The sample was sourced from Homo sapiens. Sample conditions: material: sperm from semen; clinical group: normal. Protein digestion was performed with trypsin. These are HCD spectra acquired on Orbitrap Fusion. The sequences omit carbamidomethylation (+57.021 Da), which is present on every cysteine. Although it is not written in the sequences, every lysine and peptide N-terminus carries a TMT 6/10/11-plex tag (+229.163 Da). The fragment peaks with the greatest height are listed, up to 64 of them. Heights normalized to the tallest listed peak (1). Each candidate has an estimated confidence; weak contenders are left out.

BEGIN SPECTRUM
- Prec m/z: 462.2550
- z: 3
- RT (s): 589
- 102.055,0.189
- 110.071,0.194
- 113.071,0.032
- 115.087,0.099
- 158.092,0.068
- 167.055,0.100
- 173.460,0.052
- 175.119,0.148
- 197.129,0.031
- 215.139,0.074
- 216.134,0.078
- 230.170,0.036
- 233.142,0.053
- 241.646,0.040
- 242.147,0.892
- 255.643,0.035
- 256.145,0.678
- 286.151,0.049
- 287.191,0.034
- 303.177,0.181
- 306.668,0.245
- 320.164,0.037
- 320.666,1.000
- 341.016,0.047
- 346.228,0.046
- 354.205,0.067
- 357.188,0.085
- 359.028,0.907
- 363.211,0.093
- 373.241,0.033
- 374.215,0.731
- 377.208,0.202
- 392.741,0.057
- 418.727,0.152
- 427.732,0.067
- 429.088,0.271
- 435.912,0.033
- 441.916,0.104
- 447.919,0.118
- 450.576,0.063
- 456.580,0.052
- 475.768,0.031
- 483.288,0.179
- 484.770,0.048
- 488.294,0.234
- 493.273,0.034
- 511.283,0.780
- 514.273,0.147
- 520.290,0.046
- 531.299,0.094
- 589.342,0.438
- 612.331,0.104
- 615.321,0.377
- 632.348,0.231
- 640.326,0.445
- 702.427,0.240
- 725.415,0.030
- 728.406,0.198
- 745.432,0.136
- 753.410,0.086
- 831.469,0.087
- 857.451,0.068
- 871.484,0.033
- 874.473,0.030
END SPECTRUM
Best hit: GSHELTR[Deamidated]AGAR, highly likely, 90%
PTMs: citrullination on R7
Chemical formula: C54[13C]4H98N19[15N]O19
Neutral mass: 1383.743 Da
Order not fixed by the main ion series: S2-H3, G9-A10
Peaks accounted for: y1 175.119 | y3 303.177 | y4 374.215 | y5 531.299 | y6 632.348 | y7 745.432 | y8 874.473 | b1 287.191 | b3 511.283 | b3(2+) 256.145 | b4 640.326 | b4(2+) 320.666 | b5 753.410 | b5(2+) 377.208 | b6(2+) 427.732 | y1-17 158.092 | y3-17 286.151 | y4-17 357.188 | y5-17 514.273 | y6-17 615.321 | y7-17 728.406 | y8-17 857.451 | b3-18 493.273 | b6-18(2+) 418.727 | a2 346.228 | a3 483.288 | a4 612.331 | a5 725.415 | prec-17(3+) 456.580 | int(LT-18) 197.129 | int(LT) 215.139 | imm E 102.055 | imm H 110.071 | whole tag 230.170